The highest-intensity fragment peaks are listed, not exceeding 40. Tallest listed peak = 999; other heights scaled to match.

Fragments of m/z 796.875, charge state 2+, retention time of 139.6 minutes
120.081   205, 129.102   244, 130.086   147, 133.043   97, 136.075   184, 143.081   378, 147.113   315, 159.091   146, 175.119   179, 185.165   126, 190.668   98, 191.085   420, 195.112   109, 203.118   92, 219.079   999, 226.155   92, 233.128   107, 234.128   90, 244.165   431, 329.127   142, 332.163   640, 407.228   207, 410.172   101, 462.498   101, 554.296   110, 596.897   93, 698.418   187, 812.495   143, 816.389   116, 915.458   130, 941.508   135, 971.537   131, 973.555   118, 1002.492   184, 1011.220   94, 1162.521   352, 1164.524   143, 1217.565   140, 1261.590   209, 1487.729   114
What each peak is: 147.113 (y1); 244.165 (y2); 407.228 (y3); 554.296 (y4); 816.389 (y6); 915.458 (y7); 1002.492 (y8); 1162.521 (y9); 1261.590 (y10); 219.079 (b2); 332.163 (b3); 129.102 (y1-H2O); 130.086 (y1-NH3); 226.155 (y2-H2O); 191.085 (a2); 410.172 (int(FDF)); 120.081 (imm F); 133.043 (imm C(cam)); 136.075 (imm Y)
Putative IDs:
- SMLVC[Carbamidomethyl]SVFDFYPK [almost certain]
Modified residues: carbamidomethylation on C5
Molecular formula: C74H109N15O20S2
Theoretical neutral mass: 1591.7415 Da
Matched intensity: 64%
Bond coverage: 10 of 12

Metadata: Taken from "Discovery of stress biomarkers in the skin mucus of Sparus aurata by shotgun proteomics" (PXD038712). The sample analysed here came from Sparus aurata. Sample conditions: material: skin mucus; treatment: hypoxia. Enzyme: trypsin. The instrument used was Q Exactive.